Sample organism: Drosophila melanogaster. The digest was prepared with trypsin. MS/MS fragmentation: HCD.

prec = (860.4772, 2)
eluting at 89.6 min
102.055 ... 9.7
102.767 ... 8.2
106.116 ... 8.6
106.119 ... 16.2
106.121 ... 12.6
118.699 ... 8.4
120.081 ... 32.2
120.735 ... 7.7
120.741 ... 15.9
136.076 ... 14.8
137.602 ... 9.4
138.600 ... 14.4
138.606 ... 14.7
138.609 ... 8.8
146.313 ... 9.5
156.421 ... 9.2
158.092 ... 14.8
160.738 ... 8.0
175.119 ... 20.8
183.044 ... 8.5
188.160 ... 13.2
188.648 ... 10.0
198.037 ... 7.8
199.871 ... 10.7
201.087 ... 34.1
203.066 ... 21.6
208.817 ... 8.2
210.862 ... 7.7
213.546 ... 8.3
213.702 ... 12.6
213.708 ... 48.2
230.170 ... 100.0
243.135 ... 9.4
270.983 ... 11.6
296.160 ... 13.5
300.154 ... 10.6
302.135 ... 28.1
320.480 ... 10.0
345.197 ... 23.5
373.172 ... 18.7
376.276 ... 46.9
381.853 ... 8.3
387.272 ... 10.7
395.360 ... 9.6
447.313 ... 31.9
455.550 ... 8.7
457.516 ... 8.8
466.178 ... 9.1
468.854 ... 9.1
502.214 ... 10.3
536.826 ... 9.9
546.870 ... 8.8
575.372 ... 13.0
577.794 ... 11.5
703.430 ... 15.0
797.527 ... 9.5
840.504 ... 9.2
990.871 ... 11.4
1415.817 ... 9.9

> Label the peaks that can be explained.
376.28 (y1+ +K(+229.16)), 447.31 (y2+ +A), 575.37 (y3+ +Q), 703.43 (y4+ +Q), 203.07 (b2+ +SD), 302.14 (b3+ +V), 373.17 (b4+ +A), 502.21 (b5+ +E), 300.15 (int. VAE), 102.06 (imm E), 120.08 (imm F), 230.17 (intact tag)

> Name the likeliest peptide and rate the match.
SDVAELAAFLQQAK(+229.16) - high, 99%

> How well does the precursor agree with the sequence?
Theory gives m/z 860.4776; the error is then -0.4 ppm.

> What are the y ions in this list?
y1, y2, y3 and y4.

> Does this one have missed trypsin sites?
No.

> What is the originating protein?
Calcyclin-binding protein (Dmel\CG3226, Q9W3Y3), residues 8 to 21.